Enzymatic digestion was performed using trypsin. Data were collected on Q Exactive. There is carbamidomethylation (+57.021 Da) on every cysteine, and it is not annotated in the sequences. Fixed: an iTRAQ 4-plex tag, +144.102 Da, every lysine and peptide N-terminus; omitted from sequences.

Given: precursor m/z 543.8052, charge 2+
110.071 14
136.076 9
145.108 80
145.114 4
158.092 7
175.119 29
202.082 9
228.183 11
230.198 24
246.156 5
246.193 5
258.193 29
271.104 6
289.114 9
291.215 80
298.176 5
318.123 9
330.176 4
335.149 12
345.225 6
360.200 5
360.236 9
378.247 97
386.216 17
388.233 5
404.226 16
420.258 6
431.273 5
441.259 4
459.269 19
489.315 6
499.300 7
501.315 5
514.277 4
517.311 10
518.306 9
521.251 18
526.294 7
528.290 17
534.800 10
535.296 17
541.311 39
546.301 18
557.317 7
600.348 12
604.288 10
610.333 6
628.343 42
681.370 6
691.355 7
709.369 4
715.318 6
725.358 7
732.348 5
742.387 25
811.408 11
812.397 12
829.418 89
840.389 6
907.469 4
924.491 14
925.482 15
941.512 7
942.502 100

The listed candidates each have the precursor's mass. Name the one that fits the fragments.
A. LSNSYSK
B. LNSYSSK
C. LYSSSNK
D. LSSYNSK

A: LSNSYSK.

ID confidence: 99%
Assigned peaks: 378.247 y2, 829.418 y6, 291.215 y1, 145.108 whole tag, 628.343 y4, 541.311 y3, 258.193 b1, 742.387 y5, 230.198 a1, 459.269 b3, 546.301 b4, 535.296 precursor-17^2, 528.290 b4-18, 812.397 y6-17, 811.408 y6-18, 534.800 precursor-18^2, 202.082 SN internal, 136.076 Imm-Y, 360.236 y2-18, 518.306 a4, 289.114 SNS internal, 691.355 b5-18, 725.358 y5-17, 681.370 a5, 610.333 y4-18, 345.225 b2, 271.104 SNS-18 internal, 431.273 a3, 709.369 b5, 441.259 b3-18